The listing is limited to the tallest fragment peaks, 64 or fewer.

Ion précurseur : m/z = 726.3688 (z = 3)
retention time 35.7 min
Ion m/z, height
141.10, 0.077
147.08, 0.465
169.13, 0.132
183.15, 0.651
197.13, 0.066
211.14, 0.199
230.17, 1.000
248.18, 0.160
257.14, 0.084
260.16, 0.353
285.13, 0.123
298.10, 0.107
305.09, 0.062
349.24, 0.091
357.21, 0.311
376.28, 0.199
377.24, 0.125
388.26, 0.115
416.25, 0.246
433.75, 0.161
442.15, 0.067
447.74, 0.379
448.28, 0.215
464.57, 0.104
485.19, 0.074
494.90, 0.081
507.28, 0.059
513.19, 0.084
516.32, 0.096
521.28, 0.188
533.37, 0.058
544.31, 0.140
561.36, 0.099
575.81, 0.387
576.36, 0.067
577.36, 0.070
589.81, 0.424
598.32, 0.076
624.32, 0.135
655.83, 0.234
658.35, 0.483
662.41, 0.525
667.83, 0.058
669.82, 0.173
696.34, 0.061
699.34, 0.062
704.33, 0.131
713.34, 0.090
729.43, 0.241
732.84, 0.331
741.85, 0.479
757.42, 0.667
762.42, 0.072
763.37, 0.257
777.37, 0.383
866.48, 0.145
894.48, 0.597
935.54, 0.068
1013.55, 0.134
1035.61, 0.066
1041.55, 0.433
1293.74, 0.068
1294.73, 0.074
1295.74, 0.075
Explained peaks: y1 at 147.08 | y2 at 260.16 | y3 at 357.21 | b1 at 416.25 | b2 at 544.31 | b3 at 658.35 | b4 at 757.42 | b5 at 894.48 | b5²⁺ at 447.74 | b6 at 1041.55 | b6²⁺ at 521.28 | b7²⁺ at 589.81 | b8²⁺ at 669.82 | b9²⁺ at 713.34 | b10²⁺ at 741.85 | b11²⁺ at 777.37 | b9-H2O²⁺ at 704.33 | b10-H2O²⁺ at 732.84 | a1 at 388.26 | a4 at 729.43 | a5 at 866.48 | a6 at 1013.55 | int. PV-CO at 169.13 | int. PL-CO at 183.15 | int. PV at 197.13 | int. PL at 211.14 | int. HF-CO at 257.14 | int. HF at 285.13 | int. HC[+57.0215] at 298.10 | int. C[+57.0215]SG at 305.09 | int. HC[+57.0215]SG at 442.15 | intact tag at 230.17
Rank 1: [+229.1629]-WQNVHFHC[+57.0215]SGAPVAPLQ (0.99)
Modifications: a TMT 6/10/11-plex tag on the N-terminus and carbamidomethylation on C8
Elemental formula: C96[13C]4H146N27[15N]O25S
Monoisotopic mass: 2176.0839 Da
Share of listed intensity explained: 70%
Bond coverage: 14 of 16
From protein: Calcium/calmodulin-dependent protein kinase type II subunit beta (Camk2b, P08413)
Position in protein: 526-542

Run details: Sample source (organism): Rattus norvegicus. The sample: material: whole brain. The protease here was trypsin. Peptides were fragmented with HCD and the spectra were recorded on Orbitrap Fusion.